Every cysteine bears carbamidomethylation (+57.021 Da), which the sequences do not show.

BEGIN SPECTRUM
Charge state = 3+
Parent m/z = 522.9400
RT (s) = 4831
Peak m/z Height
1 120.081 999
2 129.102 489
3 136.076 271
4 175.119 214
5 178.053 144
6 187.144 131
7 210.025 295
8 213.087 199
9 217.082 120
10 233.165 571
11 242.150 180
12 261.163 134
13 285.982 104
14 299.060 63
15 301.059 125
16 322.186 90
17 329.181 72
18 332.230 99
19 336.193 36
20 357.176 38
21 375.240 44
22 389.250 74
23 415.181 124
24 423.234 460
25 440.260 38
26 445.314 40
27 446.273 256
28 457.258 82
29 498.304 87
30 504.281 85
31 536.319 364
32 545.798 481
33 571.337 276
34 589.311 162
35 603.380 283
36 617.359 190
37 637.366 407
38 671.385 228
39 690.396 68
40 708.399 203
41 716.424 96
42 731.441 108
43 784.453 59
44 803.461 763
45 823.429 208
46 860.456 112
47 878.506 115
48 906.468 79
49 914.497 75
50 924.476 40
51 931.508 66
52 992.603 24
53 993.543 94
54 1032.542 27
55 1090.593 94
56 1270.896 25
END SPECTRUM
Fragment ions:
- y3, 332.230
- y4, 445.314
- y6, 603.380
- y7, 731.441
- y8, 878.506
- y9, 993.543
- y10, 1090.593
- y10²⁺, 545.798
- y11²⁺, 589.311
- b2, 261.163
- y1-H2O, 129.102
- a2, 233.165
- ASIG internal, 329.181
- F immonium, 120.081
Peptide matches: {"FLESPDFQASIGKK": "90%"}
Molecular formula: C72H111N17O22
Cleavages seen: 9 of 13
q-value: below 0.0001
Protein's organism: Caenorhabditis elegans
Measured neutral mass: 1565.798 Da
Looks chimeric with: KVFAPTTDATITFR (3+, m/z 523.29): y1 175.119, y2 322.186, b3 375.240, y3 423.234, b4 446.273, y4 536.319, y5 637.366, y6 708.399, y7 823.429, b8 860.456, y8 924.476, b10 1032.542

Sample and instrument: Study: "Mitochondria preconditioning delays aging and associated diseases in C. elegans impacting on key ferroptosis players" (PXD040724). Sample source (organism): Caenorhabditis elegans. The study asks whether mild iron depletion, through frataxin silencing or the iron chelator bipyridine, protects C. elegans against hypoxia-, age- and proteotoxicity-induced neuromuscular decline, possibly by counteracting ferroptosis. Proteomics of worm lysates was used to examine the mechanism. The sample: material: whole worms; extract: tryptic digest of worm lysate. Digestion: trypsin. Acquisition instrument: Q Exactive.